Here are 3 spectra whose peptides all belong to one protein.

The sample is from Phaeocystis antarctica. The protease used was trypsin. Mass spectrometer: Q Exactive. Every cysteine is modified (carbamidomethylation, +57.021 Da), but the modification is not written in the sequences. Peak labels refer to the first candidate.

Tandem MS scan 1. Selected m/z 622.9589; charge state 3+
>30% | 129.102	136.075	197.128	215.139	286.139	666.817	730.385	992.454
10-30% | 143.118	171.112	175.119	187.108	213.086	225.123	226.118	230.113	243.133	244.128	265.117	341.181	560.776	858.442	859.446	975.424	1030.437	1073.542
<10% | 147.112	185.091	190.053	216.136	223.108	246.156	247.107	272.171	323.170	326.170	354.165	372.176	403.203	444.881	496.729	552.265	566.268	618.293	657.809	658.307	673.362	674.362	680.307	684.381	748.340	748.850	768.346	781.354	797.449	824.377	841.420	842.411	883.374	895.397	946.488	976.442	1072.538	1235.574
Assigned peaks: y1 +R at 175.119; y3 +NN at 403.203; y4 +Y at 566.268; y5 +N at 680.307; y6 +T at 781.354; y7 +N at 895.397; y8 +P at 992.454; y8²⁺ at 496.729; y9²⁺ +K at 560.776; y10 +D at 1235.574; y10²⁺ at 618.293; y11²⁺ +P at 666.817; y12²⁺ +Y at 748.340; b2 +EL at 243.133; b3 +E at 372.176; y8-NH3 at 975.424; y9-NH3²⁺ at 552.265; y11-H2O²⁺ at 657.809; y11-NH3²⁺ at 658.307; b2-H2O at 225.123; b3-H2O at 354.165; a2 at 215.139; internal PD-CO at 185.091; internal PD at 213.086; internal DK-CO at 216.136; internal DK at 244.128; internal PDK at 341.181; immonium Y at 136.075
Possible sequences:
#1 ELEYPDKPNTNYNNR [0.99]
Probable co-eluting peptide: AVDVQGGIQEAR (2+), giving b2 at 171.112; y2 at 246.156; b3 at 286.139; y6 at 673.362; y7 at 730.385; y8 at 858.442; y10 at 1072.538

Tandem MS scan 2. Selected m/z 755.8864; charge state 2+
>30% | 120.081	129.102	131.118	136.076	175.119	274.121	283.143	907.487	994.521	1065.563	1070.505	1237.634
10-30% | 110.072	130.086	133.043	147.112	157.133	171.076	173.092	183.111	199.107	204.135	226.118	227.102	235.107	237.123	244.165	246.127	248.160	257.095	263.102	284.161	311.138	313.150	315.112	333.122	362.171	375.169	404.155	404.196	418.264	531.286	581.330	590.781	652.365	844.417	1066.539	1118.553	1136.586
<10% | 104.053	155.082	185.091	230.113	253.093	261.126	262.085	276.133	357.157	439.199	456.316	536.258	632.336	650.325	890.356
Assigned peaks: y1 +K at 147.112; y2 +T at 248.160; y4 +GI at 418.264; y5 +Y at 581.330; y6 +A at 652.365; y9 +PSA at 907.487; y10 +S at 994.521; y11 +A at 1065.563; y12 +A at 1136.586; y13 +T at 1237.634; b2 +IC at 274.121; b3 +T at 375.169; y1-H2O at 129.102; y1-NH3 at 130.086; b3-H2O at 357.157; a2 at 246.127; internal AAS at 230.113; internal CTA-H2O at 315.112; internal CTA at 333.122; internal CTAA at 404.155; immonium C(cam) at 133.043; immonium Y at 136.076
Possible sequences:
#1 ICTAASPSAAYGITK [0.90]

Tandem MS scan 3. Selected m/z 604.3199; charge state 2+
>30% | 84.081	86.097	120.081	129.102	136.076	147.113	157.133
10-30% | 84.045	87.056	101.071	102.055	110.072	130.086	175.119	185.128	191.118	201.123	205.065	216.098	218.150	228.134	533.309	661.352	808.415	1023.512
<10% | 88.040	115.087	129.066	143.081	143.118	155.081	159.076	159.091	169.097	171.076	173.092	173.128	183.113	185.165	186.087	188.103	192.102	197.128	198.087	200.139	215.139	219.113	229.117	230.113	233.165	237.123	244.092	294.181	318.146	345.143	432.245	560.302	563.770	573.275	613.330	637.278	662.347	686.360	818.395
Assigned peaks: y1 +K at 147.113; y2 +A at 218.150; y4 +DV at 432.245; y5 +Q at 560.302; y6 +T at 661.352; y7 +F at 808.415; y9 +NT at 1023.512; b2 +AI at 185.128; y1-H2O at 129.102; y1-NH3 at 130.086; y2-H2O at 200.139; y2-NH3 at 201.123; a2 at 157.133; internal NT-CO at 188.103; internal NT-H2O at 198.087; internal NT at 216.098; internal IN at 228.134; internal TQ at 230.113; internal QD at 244.092; internal TQD at 345.143; immonium Q-NH3 at 84.045; immonium K-NH3 at 84.081; immonium L/I at 86.097; immonium N at 87.056; immonium D at 88.040; immonium Q at 101.071; immonium F at 120.081
Possible sequences:
#1 AINTFTQDVAK [0.99]

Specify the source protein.
Transketolase-like pyrimidine-binding domain-containing protein (PANT1444_LOCUS12435, A0A6T7SKE6).

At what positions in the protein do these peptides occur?
AINTFTQDVAK (290-300), ELEYPDKPNTNYNNR (425-439), ICTAASPSAAYGITK (618-632).

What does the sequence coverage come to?
The protein has 808 residues and they cover 41 of them (5%).